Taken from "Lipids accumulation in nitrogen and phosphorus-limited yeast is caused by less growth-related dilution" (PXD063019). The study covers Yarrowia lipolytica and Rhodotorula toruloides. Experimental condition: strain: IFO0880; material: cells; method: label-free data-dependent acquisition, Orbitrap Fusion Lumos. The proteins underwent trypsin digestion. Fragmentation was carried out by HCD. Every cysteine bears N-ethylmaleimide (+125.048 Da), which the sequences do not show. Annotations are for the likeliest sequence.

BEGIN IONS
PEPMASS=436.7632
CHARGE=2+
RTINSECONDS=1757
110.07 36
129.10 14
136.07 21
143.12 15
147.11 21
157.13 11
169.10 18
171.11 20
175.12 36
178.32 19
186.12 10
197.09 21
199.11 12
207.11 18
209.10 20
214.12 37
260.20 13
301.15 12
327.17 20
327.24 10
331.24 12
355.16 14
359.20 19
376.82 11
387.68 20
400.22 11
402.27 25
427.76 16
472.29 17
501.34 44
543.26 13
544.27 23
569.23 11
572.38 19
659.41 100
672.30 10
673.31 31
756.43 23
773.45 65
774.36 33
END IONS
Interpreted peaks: {"y1-H2O": 129.10, "internal AV-CO": 143.12, "y1": 147.11, "internal AV": 171.11, "a2": 186.12, "b2-NH3": 197.09, "b2": 214.12, "y2": 260.20, "b3": 301.15, "y3": 331.24, "b4-NH3": 355.16, "y4": 402.27, "precursor-H2O++": 427.76, "y5": 501.34, "y6": 572.38, "y7": 659.41, "y8-NH3": 756.43, "y8": 773.45}
Likeliest peptide: VNSAVAAIK
Assignment confidence: secure
Could also be: -
Mods: none
Chemical formula: C38H69N11O12
Theoretical neutral mass: 871.5127 Da
Precursor error: -1.0 ppm
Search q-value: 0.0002